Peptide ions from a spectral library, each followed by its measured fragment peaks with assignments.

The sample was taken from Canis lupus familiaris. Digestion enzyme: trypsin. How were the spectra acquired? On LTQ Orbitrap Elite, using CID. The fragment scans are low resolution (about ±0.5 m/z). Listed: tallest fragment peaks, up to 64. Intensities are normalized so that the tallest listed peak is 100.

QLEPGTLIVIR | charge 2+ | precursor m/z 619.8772
197.15		3
225.06		2
242.04		2 (b2)
288.28		2
353.15		3 (b3-H2O)
354.24		1
371.24		5 (b3)
372.13		1 (b3 isotope)
387.31		3 (y3)
425.68		3
434.90		18 (y8 2+)
469.45		1
500.33		5 (y4)
504.03		1
510.16		1
529.24		1
533.07		1
540.11		1
562.58		1
571.38		2
574.13		1
575.07		1
580.55		2
581.59		1
584.09		3
585.17		1
586.11		2
589.20		2
590.35		3
591.42		4
592.58		1
593.44		1
595.71		2
596.90		2
597.90		1
601.50		6
602.41		21
603.40		1
604.70		2
608.21		2 (b6-H2O)
609.30		2
610.96		100 (parent-H2O 2+)
611.80		2
613.42		6 (y5)
704.34		3
822.39		2
868.55		20 (y8)
869.59		6 (y8 isotope)
877.94		1
997.59		5 (y9)
998.63		2 (y9 isotope)
Match confidence: confident